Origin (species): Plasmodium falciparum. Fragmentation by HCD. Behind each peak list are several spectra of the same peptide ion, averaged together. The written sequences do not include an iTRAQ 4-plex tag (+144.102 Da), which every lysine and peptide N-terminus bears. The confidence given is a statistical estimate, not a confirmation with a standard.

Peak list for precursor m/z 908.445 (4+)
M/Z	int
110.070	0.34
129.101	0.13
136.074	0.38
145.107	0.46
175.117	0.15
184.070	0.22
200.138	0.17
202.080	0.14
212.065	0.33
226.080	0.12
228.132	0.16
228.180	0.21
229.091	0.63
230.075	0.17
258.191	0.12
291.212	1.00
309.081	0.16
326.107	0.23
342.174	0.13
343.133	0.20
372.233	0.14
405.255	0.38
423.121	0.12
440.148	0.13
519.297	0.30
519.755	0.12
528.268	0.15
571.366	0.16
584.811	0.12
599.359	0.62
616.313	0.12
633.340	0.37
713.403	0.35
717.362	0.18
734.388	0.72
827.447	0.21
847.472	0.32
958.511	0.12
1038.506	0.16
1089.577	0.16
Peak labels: y1 +K 291.21; y2 +N 405.26; y3 +N 519.30; y4 +N 633.34; y5 +T 734.39; y6 +L 847.47; y8 +NQ 1089.58; b1 +I 258.19; b2 +N 372.23; b4 +NI 599.36; b5 +N 713.40; b6 +N 827.45; y4-NH3 616.31; y5-NH3 717.36; y7-NH3 958.51; b8-NH3 1038.51; a4 571.37; int. SN-H2O 184.07; int. NI-CO 200.14; int. SN 202.08; int. NI 228.13; int. NN 229.09; int. NNI 342.17; int. NNN 343.13; tag ion 145.11
Best hit: INNINNNNINNNNNISNNNNFNQLTNNNK
Estimated confidence: strong
Molecular formula: C141[13C]6H236N52[15N]2O54; Matched intensity: 73%; Backbone bonds with an ion: 12 of 28; Residues whose order the peaks leave open: N3-I4, N7-F21, N22-Q23